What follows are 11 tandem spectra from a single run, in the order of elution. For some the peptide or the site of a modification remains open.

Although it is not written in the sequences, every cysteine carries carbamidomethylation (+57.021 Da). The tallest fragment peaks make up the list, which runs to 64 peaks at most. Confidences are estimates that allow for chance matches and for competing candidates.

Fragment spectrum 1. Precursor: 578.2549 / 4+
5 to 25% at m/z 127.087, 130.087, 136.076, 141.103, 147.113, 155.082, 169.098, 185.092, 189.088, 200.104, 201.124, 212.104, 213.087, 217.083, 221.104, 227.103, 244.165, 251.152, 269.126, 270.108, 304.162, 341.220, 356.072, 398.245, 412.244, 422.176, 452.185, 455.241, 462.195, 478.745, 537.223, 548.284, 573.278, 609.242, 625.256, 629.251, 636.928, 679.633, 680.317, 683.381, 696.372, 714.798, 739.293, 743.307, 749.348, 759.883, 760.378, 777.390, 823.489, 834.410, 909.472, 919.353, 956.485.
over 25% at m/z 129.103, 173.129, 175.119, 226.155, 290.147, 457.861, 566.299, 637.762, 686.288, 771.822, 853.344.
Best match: unidentified

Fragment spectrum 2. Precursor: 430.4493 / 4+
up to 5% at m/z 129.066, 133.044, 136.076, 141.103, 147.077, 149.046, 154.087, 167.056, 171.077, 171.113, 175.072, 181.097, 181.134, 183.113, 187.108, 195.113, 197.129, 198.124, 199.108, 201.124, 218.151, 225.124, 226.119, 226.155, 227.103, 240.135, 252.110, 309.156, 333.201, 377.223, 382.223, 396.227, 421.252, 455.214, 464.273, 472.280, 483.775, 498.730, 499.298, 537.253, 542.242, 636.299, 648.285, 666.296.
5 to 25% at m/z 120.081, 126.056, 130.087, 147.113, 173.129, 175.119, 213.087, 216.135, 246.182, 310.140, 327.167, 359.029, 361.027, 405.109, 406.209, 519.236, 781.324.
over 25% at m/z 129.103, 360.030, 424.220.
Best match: no reliable match

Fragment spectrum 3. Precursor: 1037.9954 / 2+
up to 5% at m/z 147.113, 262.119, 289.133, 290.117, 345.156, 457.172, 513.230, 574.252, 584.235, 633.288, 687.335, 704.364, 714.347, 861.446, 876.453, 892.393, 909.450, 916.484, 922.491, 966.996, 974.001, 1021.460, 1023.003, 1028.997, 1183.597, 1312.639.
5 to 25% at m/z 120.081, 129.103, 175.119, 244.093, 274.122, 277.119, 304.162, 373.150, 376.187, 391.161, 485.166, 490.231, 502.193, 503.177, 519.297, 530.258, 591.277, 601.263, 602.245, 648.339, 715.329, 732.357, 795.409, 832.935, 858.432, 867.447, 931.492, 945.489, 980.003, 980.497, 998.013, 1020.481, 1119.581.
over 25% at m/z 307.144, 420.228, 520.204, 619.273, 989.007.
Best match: unknown

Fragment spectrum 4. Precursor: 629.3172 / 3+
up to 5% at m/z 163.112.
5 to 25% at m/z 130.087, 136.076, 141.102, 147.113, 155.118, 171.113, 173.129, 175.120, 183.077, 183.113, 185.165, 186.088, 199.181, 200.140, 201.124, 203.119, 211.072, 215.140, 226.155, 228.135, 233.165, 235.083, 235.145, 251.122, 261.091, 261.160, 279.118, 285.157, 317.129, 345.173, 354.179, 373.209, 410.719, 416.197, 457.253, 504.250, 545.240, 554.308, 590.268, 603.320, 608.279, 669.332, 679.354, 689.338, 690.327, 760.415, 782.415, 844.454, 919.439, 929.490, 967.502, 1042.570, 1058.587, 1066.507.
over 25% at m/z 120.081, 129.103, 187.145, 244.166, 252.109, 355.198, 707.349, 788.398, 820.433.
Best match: not identified

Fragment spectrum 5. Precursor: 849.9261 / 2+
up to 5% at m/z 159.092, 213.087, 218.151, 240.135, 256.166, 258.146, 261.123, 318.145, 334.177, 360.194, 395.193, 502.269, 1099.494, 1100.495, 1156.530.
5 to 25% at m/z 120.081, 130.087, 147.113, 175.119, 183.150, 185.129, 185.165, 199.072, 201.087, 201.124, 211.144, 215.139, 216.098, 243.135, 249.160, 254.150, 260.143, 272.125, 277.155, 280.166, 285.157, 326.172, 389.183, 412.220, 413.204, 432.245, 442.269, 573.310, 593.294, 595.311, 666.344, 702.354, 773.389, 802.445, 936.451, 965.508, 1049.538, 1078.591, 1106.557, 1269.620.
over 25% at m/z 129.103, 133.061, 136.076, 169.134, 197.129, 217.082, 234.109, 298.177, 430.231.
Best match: none found

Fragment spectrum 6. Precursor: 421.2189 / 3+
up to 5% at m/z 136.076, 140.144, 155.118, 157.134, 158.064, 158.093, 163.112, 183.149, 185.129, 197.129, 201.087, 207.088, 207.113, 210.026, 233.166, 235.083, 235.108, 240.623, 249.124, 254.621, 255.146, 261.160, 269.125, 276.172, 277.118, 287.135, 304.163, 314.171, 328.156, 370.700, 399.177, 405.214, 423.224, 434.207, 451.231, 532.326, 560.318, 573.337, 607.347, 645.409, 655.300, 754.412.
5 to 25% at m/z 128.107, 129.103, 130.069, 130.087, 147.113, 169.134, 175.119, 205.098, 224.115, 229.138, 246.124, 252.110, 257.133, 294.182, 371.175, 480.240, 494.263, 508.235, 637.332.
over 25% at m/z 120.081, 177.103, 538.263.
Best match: SKGFGFVSFER with an M+1 precursor
Match probability: 0.90
Assignments: 120.081 immonium F | 158.093 y1-NH3 | 175.119 y1 | 255.146 b3-H2O | 287.135 y2-NH3 | 304.163 y2 | 434.207 y3-NH3 | 451.231 y3 | 538.263 y4 | 637.332 y5

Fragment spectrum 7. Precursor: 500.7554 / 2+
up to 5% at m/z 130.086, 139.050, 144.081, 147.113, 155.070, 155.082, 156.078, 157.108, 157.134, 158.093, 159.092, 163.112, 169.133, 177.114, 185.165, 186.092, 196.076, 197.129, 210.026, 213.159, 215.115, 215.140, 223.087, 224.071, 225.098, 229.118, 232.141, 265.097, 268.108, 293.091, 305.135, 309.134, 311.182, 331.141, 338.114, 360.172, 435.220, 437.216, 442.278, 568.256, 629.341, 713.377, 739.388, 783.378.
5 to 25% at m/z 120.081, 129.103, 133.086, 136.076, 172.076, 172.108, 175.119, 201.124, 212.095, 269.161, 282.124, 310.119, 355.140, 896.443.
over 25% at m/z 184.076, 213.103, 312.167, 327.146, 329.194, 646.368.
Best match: not identified

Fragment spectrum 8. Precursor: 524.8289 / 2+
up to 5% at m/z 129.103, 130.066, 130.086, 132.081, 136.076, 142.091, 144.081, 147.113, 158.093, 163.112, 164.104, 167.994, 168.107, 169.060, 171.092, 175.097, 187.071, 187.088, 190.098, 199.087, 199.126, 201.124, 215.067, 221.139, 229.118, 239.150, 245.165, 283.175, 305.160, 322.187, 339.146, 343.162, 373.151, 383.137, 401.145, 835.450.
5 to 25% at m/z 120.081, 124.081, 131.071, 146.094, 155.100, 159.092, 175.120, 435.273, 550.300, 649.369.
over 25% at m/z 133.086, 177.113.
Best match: no reliable match

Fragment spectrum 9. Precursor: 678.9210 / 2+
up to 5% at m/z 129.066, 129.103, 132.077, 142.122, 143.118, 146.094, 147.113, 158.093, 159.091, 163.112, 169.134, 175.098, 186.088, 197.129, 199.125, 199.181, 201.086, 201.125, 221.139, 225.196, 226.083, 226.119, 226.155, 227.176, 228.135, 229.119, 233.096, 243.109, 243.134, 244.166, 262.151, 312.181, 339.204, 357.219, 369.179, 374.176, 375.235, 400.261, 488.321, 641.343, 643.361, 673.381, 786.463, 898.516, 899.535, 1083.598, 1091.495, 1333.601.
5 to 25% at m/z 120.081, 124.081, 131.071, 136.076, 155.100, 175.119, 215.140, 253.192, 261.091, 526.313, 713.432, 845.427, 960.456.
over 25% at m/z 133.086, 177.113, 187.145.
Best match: unassigned

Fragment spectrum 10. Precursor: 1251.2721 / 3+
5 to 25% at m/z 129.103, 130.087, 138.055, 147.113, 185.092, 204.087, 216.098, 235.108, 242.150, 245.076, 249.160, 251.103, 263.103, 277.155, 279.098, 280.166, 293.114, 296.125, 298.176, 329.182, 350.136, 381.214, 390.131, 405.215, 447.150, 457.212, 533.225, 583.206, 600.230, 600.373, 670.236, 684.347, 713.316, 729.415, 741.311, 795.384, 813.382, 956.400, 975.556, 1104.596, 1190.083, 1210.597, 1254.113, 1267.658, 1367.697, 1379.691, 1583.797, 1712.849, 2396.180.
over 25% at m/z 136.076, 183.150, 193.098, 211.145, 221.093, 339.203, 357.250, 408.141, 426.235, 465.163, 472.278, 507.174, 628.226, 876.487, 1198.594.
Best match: unknown

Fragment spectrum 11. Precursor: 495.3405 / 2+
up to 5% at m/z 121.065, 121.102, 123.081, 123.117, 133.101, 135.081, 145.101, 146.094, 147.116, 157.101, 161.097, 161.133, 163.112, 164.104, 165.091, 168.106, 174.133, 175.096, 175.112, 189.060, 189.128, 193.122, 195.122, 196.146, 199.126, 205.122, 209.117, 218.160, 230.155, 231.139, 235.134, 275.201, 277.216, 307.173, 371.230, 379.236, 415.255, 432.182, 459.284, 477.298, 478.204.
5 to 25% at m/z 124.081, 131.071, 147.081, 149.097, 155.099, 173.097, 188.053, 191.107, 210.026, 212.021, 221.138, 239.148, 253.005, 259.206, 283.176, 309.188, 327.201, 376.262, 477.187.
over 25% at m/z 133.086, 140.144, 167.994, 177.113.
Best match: none found

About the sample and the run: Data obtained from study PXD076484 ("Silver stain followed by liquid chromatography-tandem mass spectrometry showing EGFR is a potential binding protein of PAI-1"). The sample under study is from Homo sapiens. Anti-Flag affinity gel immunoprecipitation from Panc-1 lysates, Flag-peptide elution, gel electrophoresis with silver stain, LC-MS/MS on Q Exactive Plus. Protease used: trypsin. Data were collected with HCD fragmentation on Q Exactive Plus.